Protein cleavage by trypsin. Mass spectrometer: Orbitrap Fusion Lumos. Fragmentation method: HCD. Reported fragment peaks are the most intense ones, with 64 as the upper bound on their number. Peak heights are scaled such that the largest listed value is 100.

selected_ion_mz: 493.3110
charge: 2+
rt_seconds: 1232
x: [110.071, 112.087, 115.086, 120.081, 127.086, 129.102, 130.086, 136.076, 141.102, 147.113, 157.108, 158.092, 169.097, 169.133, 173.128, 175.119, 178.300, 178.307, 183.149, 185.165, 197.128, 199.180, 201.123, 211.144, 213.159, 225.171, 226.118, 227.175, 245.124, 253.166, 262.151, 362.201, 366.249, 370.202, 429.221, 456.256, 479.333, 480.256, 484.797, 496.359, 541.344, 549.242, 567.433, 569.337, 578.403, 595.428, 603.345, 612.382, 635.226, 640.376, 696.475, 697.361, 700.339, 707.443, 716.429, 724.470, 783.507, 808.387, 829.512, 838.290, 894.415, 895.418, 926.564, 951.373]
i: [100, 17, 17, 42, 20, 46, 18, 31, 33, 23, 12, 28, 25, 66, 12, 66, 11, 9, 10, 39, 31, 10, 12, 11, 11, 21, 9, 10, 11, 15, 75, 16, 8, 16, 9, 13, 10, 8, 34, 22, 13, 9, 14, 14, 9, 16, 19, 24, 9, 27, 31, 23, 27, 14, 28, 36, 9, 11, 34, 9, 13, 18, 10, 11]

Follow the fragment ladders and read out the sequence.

The precursor ion at m/z 493.3110 carries charge 2+, so its neutral mass is 984.607 Da.

y series, read from the C-terminus, starting from water plus a proton (19.018):
y1 175.119: +156.101 = R
y2 262.151: +87.032 = S
y? 603.345: +341.194 = unidentified residues
y? 716.429: +113.084 = L/I
y? 829.512: +113.083 = L/I
Last y ion to MH+: 156.10 = R

b ions: N-terminus first, starting mass one proton (1.007):
b? 496.359: +495.352 = unidentified residues
b? 595.428: +99.069 = V
b? 724.470: +129.042 = E
MH+ - H2O - last b ion: 243.13 = a gap consistent with D + K, or R + S

b 496.359 plus y 603.345 differs from the neutral mass plus two protons by 113.08 = L/I

The assignment is RLILVESR, and calculation gives its mass as 984.608 Da. Caveat: nothing in these steps tells L from I.

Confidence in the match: very strong
Assigned peaks:
112.087  imm(R-NH3)
157.108  y1-H2O
158.092  y1-NH3
175.119  y1
245.124  y2-NH3
253.166  b2-NH3
262.151  y2
366.249  b3-NH3
479.333  b4-NH3
484.797  prec-NH3^2+
496.359  b4
567.433  a5
578.403  b5-NH3
595.428  b5
603.345  y5
696.475  a6
707.443  b6-NH3
716.429  y6
724.470  b6
829.512  y7